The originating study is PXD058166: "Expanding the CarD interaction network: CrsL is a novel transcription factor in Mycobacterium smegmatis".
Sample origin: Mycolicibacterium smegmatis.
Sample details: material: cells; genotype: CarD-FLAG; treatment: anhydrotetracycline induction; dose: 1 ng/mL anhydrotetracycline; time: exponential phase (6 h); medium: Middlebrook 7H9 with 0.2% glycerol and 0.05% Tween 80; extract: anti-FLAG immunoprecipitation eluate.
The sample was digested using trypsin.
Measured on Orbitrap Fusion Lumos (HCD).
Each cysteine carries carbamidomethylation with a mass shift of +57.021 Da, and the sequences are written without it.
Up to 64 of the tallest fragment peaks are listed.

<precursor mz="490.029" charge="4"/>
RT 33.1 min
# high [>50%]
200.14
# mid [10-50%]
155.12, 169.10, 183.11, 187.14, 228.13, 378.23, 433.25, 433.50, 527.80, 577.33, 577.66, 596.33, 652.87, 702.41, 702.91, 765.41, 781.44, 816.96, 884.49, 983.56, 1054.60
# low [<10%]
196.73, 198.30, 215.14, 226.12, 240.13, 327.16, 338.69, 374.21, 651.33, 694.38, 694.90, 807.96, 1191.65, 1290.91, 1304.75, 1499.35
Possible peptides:
#1 NIPAGTVIHAVELRPGGGAK [99%]
PTMs: none
Theoretical neutral mass: 1956.0905 Da
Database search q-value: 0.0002
Source protein: Large ribosomal subunit protein uL2 (rplB, A0QSD4)
Species: Mycolicibacterium smegmatis
Residues whose order the peaks leave open: N1-I2, G5-T6, L13-K20
Labelled peaks:
- 169.10: internal PA
- 200.14: a2
- 226.12: internal PAG
- 228.13: b2
- 327.16: internal PAGT
- 378.23: y8^2
- 433.25: y18^4
- 433.50: y18^4 13C
- 527.80: y11^2
- 577.33: y18^3
- 577.66: y18^3 13C
- 596.33: y12^2
- 652.87: y13^2
- 702.41: y14^2
- 702.91: y14^2 13C
- 781.44: y16^2
- 807.96: y17-H2O^2
- 816.96: y17^2
- 884.49: y9
- 983.56: y10
- 1054.60: y11
- 1191.65: y12
- 1304.75: y13